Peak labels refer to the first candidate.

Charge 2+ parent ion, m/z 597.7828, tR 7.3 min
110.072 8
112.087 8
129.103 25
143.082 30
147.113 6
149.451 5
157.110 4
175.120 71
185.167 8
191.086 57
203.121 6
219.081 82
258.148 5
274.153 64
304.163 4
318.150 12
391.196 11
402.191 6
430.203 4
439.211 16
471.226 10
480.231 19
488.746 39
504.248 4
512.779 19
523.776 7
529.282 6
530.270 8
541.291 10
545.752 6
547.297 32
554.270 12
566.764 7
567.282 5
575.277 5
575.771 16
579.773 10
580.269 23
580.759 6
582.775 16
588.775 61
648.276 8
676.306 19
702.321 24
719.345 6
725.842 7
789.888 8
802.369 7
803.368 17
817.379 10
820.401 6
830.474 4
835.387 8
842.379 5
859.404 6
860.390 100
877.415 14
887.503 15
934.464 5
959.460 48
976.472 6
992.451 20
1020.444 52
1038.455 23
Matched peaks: 175.120: y(1) +R | 304.163: y(2) +E | 391.196: y(3) +S | 547.297: y(4) +R | 719.345: y(6) +GD | 820.401: y(7) +T | 877.415: y(8) +G | 439.211: y(8)²⁺ | 488.746: y(9)²⁺ +V | 554.270: y(10)²⁺ +M | 219.081: b(2) +SM | 318.150: b(3) +V | 648.276: b(7) | 1020.444: b(10) +RSE | 157.110: y(1)-H2O | 529.282: y(4)-H2O | 530.270: y(4)-NH3 | 702.321: y(6)-NH3 | 803.368: y(7)-NH3 | 402.191: y(7)-NH3²⁺ | 859.404: y(8)-H2O | 860.390: y(8)-NH3 | 430.203: y(8)-H2O²⁺ | 959.460: y(9)-NH3 | 480.231: y(9)-NH3²⁺ | 545.752: y(10)-NH3²⁺ | 191.086: a(2) | 992.451: a(10) | 588.775: prec-H2O²⁺ | 258.148: int. VGT | 112.087: imm(R-NH3)
Potential peptides:
  SMVGTGDRSER - almost certain
Molecular formula: C45H79N17O19S
Monoisotopic mass: 1193.5459 Da
Intensity explained: 65%
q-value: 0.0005
Observed mass: 1193.551 Da
Order taken from the database: G6-D7

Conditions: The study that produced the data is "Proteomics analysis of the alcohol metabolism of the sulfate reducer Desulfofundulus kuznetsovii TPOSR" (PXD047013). Species: Desulfofundulus sp. TPOSR. The study asks which enzymes a newly isolated thermophilic sulfate reducer uses to oxidise methanol, since its methyl transferase operon is incomplete. Cells were grown with sulfate and methanol, ethanol or lactate as electron donor, in medium with or without cobalt and vitamin B12, and whole-cell proteomes were compared by label-free quantification. Sample conditions: strain: TPOSR (DSM 110707); genome: GCF_011393055.1; material: cells; time: mid-exponential phase. Digestion was done with trypsin. These are HCD spectra acquired on Orbitrap Exploris 480.